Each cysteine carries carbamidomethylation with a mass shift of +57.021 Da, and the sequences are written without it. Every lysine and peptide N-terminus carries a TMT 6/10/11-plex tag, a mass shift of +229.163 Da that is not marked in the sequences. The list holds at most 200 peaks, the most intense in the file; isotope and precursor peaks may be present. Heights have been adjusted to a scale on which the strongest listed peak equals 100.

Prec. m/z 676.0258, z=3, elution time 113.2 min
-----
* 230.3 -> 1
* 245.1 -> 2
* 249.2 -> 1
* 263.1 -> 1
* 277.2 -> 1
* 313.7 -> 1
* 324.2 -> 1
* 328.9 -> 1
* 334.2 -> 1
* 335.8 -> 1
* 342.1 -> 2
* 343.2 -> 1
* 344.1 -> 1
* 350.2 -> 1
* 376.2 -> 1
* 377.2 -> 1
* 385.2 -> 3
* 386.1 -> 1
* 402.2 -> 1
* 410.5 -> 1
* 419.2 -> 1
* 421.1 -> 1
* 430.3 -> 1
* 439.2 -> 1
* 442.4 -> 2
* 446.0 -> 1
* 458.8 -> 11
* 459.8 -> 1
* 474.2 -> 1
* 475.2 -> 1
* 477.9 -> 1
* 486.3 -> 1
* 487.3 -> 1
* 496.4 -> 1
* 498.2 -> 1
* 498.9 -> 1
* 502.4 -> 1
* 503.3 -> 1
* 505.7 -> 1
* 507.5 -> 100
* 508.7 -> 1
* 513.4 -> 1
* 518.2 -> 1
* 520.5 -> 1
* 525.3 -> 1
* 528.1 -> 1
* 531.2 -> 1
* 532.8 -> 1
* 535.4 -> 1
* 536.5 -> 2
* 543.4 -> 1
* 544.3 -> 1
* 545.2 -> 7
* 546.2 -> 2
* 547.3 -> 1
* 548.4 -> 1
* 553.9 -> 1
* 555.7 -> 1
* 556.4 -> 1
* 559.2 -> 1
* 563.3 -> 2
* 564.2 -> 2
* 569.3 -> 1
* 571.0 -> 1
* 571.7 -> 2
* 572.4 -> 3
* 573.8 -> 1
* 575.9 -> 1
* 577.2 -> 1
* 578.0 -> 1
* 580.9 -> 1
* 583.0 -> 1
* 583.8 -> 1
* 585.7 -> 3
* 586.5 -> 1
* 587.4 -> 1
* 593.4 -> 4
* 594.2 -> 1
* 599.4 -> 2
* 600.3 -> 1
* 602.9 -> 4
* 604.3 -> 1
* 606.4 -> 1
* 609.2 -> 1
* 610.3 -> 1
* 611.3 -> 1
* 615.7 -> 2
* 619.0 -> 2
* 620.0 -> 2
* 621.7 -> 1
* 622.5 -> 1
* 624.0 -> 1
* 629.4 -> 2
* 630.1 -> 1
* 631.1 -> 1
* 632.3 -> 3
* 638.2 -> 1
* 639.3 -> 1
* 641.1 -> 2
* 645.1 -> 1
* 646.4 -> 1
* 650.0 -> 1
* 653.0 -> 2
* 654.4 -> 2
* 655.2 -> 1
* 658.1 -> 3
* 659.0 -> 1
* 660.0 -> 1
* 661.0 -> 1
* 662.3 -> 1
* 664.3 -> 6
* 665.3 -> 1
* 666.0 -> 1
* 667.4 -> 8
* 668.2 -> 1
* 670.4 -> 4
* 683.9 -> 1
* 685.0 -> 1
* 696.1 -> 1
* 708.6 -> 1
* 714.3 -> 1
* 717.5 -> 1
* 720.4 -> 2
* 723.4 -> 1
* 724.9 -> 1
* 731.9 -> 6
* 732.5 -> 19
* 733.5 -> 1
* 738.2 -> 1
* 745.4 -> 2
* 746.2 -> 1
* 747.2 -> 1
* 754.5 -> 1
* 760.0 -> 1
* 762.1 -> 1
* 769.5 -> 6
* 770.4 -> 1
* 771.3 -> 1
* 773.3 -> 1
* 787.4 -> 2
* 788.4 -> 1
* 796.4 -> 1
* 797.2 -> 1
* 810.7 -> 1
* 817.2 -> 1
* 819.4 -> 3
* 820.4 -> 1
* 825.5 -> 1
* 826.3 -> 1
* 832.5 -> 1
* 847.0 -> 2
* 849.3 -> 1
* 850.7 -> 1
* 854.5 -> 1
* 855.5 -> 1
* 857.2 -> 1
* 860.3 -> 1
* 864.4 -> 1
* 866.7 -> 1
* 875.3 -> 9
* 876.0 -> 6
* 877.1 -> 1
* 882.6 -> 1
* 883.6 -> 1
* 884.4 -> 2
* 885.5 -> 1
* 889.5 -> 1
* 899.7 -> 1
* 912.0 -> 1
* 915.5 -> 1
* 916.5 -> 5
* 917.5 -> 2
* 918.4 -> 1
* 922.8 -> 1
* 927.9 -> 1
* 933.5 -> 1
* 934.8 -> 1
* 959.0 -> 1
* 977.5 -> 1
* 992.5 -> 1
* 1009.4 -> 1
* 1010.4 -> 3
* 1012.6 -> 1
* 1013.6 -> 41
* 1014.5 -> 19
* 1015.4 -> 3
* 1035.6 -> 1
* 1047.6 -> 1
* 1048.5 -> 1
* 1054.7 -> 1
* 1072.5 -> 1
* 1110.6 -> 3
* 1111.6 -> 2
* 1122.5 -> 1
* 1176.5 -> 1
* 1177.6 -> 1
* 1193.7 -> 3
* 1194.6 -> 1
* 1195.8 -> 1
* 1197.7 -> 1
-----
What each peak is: 458.8 [y6++], 507.5 [y7++ or b7++], 593.4 [y3+], 653.0 [b10++], 670.4 [b4+], 769.5 [b5+], 770.4 [b5+ isotope], 819.4 [y5+], 820.4 [y5+ isotope], 916.5 [y6+], 917.5 [y6+ isotope], 1013.6 [y7+ or b7+], 1110.6 [b8+], 1111.6 [b8+ isotope]
Suggested sequence: QQIAVDEPPPEGCK - 0.99
Molecular formula: C82[13C]8H146N20[15N]2O28S; Monoisotopic mass: 2025.0607 Da; Explained intensity: 42%; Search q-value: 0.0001

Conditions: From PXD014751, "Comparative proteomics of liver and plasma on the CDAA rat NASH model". The sample originates from Rattus norvegicus. Recorded for this sample: strain: Han Wistar (RjHan:WI); time: 12 weeks on diet; diet: CDAA and CSAA animals mixed in one TMT plex. enzyme=trypsin. For these measurements the instrument was Orbitrap Fusion Lumos and fragmentation was done by CID. Expect fragment mass errors of up to 0.5 m/z.